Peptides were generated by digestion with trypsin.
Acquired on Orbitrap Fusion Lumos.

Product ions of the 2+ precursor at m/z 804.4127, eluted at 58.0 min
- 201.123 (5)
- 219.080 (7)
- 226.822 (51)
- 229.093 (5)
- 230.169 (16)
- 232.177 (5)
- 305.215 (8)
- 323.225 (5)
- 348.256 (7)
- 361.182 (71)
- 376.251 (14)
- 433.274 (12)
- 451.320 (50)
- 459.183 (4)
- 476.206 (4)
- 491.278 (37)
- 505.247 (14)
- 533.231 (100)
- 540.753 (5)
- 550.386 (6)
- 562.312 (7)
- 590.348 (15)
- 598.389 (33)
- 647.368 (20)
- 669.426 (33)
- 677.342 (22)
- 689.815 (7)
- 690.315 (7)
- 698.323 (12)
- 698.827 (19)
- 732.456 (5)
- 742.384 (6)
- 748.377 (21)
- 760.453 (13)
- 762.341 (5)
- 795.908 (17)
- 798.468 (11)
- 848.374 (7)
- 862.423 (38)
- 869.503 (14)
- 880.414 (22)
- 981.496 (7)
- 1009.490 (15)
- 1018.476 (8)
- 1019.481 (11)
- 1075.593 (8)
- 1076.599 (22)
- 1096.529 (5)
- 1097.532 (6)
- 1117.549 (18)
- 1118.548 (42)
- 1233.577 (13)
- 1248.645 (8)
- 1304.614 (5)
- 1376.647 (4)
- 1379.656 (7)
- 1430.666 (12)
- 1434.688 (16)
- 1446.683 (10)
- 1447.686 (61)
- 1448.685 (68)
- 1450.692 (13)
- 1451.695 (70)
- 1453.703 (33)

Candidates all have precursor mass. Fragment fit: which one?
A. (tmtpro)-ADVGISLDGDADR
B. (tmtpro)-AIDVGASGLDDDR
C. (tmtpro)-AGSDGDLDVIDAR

A, namely (tmtpro)-ADVGISLDGDADR. The counts of b and y ions that match are 12 for A, 4 for B and 3 for C.

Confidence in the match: firm
Interpreted peaks:
361.182: y3
476.206: y4
533.231: y5
848.374: y8
1018.476: y10
1117.549: y11
376.251: b1
491.278: b2
590.348: b3
647.368: b4
760.453: b5
1075.593: b8
459.183: y4-NH3
348.256: a1
732.456: a5
305.215: cleaved tag
Probably co-isolated: (tmtpro)-QEDANFSNNAM(ox)AEAFK(tmtpro), 3+, precursor 804.40. Ions: y1 451.320, b2 562.312, y2 598.389, y3 669.426, b3 677.342, b4 748.377, y4 798.468, b5 862.423, y5 869.503, b6 1009.490, b7 1096.529